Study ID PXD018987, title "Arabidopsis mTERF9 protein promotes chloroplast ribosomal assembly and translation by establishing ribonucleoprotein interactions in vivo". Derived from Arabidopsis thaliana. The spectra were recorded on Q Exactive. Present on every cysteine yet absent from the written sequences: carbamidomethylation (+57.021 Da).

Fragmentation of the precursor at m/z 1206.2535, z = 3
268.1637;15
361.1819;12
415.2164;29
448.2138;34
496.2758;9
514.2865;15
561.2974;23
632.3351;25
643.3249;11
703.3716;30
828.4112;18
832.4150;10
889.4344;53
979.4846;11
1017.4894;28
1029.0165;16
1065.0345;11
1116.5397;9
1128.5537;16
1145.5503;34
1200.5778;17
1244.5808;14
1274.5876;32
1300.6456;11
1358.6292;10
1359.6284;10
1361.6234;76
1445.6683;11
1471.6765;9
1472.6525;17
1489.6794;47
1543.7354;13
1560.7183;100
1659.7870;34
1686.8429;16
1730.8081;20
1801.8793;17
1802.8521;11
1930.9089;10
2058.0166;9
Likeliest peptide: LTAEVENAKCQNSKLEAAVAQSEQQGEAALSDAR
Certainty: almost certain, 99%
Modifications: only the fixed ones | Formula: C147H246N46O58S | Cleavages seen: 25 of 33 | Order not fixed by the main ion series: L1-E4, N7-A8, K9-C10, K14-L15, D32-R34
Interpreted peaks:
268.1637;15 "b3-H2O"
361.1819;12 "y3"
415.2164;29 "b4"
448.2138;34 "y4"
496.2758;9 "b5-H2O"
514.2865;15 "b5"
561.2974;23 "y5"
632.3351;25 "y6"
643.3249;11 "b6"
703.3716;30 "y7"
828.4112;18 "b8"
832.4150;10 "y8"
889.4344;53 "y9"
979.4846;11 "b18^2+"
1017.4894;28 "y10"
1029.0165;16 "b19^2+"
1065.0345;11 "unassigned"
1116.5397;9 "b10"
1128.5537;16 "b21^2+"
1145.5503;34 "y11"
1200.5778;17 "prec-NH3^3+"
1244.5808;14 "b11"
1274.5876;32 "y12"
1300.6456;11 "b24^2+"
1358.6292;10 "b12"
1359.6284;10 "b12 isotope"
1361.6234;76 "y13"
1445.6683;11 "b13"
1471.6765;9 "y14-H2O"
1472.6525;17 "y14-NH3"
1489.6794;47 "y14"
1543.7354;13 "unassigned"
1560.7183;100 "y15"
1659.7870;34 "y16"
1686.8429;16 "b15"
1730.8081;20 "y17"
1801.8793;17 "y18"
1802.8521;11 "unassigned"
1930.9089;10 "y19"
2058.0166;9 "unassigned"